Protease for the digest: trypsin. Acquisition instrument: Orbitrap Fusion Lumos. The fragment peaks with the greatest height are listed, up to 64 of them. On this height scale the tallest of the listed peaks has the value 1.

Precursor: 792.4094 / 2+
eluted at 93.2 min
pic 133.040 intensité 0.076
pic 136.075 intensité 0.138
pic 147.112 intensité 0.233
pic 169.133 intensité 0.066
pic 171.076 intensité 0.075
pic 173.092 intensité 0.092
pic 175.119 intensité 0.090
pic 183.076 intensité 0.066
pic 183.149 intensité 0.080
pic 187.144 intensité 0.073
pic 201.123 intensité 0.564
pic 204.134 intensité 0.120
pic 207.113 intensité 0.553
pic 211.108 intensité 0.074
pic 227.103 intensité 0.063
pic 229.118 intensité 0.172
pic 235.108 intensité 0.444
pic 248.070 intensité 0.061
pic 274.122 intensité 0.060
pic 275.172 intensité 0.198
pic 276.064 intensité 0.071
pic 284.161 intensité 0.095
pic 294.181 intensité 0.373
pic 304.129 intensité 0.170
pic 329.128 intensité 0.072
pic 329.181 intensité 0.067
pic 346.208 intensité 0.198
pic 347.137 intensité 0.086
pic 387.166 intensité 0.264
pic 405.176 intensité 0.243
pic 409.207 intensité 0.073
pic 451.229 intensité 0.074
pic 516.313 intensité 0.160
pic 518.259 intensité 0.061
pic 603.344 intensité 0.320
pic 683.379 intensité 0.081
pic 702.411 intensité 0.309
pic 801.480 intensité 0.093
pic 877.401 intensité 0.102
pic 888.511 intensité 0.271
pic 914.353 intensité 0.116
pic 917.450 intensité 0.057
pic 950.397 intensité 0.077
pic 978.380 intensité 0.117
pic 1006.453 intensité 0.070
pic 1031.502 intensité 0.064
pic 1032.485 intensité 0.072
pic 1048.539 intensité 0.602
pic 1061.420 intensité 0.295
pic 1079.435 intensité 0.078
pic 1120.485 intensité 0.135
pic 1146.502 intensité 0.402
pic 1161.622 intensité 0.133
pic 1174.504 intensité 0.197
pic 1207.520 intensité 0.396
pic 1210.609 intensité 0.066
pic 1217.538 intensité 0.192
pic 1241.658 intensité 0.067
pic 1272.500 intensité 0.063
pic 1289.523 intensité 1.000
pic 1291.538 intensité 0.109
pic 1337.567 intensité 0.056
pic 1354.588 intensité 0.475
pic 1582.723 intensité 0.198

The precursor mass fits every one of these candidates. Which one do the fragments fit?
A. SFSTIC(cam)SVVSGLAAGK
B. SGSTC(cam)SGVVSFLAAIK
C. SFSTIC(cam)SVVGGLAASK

Answer: A
Matched b and y ions: 12 for A, 1 for B and 8 for C.

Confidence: 99%
Annotation:
1048.539,y11
207.113,a2
235.108,b2
603.344,y7
702.411,y8
888.511,y10
405.176,b4-18
147.112,y1
346.208,y4
275.172,y3
304.129,b3-18
516.313,y6
1161.622,y12
204.134,y2
801.480,y9
347.137,internal C(cam)SV
329.128,internal C(cam)SV-18
329.181,y4-17
518.259,b5-18